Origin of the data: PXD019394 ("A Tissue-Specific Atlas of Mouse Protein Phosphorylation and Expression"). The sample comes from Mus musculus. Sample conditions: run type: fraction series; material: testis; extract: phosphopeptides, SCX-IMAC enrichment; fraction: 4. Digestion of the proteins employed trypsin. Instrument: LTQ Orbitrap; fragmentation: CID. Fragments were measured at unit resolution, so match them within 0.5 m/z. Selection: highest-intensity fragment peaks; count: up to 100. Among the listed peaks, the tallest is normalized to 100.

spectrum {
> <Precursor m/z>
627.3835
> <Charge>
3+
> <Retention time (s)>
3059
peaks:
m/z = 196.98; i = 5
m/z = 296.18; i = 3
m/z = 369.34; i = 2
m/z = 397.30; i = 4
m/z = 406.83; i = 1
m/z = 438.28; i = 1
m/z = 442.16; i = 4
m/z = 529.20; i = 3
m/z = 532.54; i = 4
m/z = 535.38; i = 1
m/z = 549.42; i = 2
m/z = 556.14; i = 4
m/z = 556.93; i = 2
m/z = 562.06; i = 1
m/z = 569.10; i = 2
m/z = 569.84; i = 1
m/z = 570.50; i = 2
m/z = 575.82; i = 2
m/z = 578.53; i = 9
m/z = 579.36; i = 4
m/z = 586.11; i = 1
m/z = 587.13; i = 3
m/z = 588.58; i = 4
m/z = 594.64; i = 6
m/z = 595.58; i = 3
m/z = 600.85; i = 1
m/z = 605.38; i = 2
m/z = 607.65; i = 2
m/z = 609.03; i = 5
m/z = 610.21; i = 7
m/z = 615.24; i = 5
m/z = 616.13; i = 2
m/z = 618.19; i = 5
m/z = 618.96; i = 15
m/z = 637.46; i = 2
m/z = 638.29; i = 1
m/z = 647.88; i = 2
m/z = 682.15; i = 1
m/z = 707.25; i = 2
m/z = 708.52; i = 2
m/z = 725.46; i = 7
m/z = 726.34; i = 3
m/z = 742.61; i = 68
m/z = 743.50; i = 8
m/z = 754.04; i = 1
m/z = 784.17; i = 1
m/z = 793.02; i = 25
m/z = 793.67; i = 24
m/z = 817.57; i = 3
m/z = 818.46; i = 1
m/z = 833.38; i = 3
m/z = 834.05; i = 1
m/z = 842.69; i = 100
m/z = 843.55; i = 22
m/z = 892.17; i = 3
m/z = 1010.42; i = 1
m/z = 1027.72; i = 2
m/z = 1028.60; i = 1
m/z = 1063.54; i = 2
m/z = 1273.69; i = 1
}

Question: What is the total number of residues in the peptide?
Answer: 18 residues in total.

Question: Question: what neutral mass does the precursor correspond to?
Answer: Applying (m/z − 1.00728) × 3 yields 1879.129 Da.

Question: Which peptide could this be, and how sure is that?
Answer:
  PVVTPLPLPLKPGEPGLR: 99%

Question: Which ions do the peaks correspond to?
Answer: 196.98 is b2, 296.18 is b3, 397.30 is b4, 442.16 is y4, 529.20 is y15+++, 532.54 is y10++, 578.53 is b11++, 610.21 is y6-H2O, 637.46 is y12++, 725.46 is y7, 726.34 is y7 iso1, 742.61 is y14++, 793.02 is y15++, 817.57 is b8, 818.46 is b8 iso1, 842.69 is y16++, 892.17 is y17++

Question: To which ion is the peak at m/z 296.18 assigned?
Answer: The peak at m/z 296.18 is the ion b3, which here means the first 3 residues (PVV), charge 1+.

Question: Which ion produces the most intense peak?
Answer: The m/z 842.69 peak is y16++, meaning the last 16 residues (VTPLPLPLKPGEPGLR), charge 2+.

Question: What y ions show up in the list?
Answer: y4, y7, y10, y12, y14, y15, y16 and y17.

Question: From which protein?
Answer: FK506-binding protein 15 (Fkbp15, Q6P9Q6), residues 322 to 339.